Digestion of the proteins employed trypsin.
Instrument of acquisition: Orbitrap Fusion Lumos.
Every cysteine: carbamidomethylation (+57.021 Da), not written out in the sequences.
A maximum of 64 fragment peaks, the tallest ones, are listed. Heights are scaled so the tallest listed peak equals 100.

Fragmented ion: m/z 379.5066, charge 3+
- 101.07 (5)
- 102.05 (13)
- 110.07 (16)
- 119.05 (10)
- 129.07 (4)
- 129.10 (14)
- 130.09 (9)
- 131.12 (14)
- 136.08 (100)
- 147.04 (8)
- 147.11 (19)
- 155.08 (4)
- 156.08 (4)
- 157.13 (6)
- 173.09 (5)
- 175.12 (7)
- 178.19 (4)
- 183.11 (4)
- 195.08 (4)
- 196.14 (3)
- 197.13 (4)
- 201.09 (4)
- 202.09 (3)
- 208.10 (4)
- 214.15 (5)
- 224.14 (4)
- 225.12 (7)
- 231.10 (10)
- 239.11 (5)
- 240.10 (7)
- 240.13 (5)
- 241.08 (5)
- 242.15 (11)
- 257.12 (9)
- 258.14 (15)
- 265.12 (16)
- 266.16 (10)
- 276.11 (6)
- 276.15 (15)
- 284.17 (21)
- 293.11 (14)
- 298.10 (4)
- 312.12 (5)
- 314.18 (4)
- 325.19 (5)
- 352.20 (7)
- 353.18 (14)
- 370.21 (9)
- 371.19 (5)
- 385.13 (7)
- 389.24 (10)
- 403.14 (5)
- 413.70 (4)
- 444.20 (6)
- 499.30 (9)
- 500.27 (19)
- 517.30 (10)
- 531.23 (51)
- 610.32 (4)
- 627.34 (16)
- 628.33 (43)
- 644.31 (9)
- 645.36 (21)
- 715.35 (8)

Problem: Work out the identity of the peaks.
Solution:
147.11	y1
284.17	y2
444.20	y3
531.23	y4
644.31	y5
715.35	y6
293.11	b2
129.10	y1-H2O
130.09	y1-NH3
266.16	y2-H2O
413.70	y7-H2O²⁺
265.12	a2
385.13	internal-SCH
102.05	imm E
110.07	imm H
136.08	imm Y

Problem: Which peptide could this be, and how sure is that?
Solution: YEEAISCHK (99%)

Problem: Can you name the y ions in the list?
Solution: y1, y2, y3, y4, y5 and y6.